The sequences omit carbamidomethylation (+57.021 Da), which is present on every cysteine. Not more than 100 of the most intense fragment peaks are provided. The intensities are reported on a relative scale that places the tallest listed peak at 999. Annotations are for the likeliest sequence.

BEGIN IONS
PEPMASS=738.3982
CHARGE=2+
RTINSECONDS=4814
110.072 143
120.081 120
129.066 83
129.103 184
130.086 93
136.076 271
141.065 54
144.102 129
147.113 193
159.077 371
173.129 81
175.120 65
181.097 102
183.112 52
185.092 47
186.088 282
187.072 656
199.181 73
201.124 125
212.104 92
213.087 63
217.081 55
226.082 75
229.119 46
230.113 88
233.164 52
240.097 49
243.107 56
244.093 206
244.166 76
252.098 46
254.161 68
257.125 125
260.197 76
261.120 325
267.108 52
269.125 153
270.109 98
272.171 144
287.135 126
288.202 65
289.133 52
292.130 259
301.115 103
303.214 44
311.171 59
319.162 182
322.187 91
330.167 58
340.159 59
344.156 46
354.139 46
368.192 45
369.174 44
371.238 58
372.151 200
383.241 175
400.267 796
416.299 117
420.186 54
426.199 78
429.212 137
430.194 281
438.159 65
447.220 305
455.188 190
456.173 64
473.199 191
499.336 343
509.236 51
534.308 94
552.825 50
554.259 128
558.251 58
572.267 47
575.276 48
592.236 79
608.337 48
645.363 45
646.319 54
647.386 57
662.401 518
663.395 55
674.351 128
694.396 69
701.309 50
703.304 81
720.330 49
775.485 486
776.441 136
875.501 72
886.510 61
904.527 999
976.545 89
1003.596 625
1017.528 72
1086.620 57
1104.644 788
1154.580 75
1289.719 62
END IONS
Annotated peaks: y1 (147.113), y2 (303.214), y3 (400.267), y4 (499.336), y5 (662.401), y6 (775.485), y7 (904.527), y8 (1003.596), y9 (1104.644), y9^2 (552.825), y11 (1289.719), y11^2 (645.363), b2 (187.072), b3 (244.093), b4 (372.151), b5 (473.199), b6 (572.267), b7 (701.309), y1-H2O (129.103), y1-NH3 (130.086), y3-NH3 (383.241), y7-H2O (886.510), y10-NH3^2 (608.337), b3-H2O (226.082), b4-H2O (354.139), b5-H2O (455.188), b5-NH3 (456.173), b6-H2O (554.259), a2 (159.077), a4 (344.156), AG internal (129.066), TV-CO internal (173.129), TV-H2O internal (183.112), GQ internal (186.088), TV internal (201.124), QT-H2O internal (212.104), VE internal (229.119), QT internal (230.113), PR internal (254.161), AGQ internal (257.125), GQT-H2O internal (269.125), GQT internal (287.135), TVE internal (330.167), imm. Y (136.076)
Proposed peptide: DAGQTVELYVPRK (0.99)
Modified residues: none | Precursor mass error: +2.6 ppm | Share of listed intensity explained: 64% | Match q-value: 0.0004 | Species: Caenorhabditis elegans | Neutral mass: 1474.782 Da

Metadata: The study covers Caenorhabditis elegans and Homo sapiens. The protease here was trypsin. Acquired on Q Exactive HF with HCD.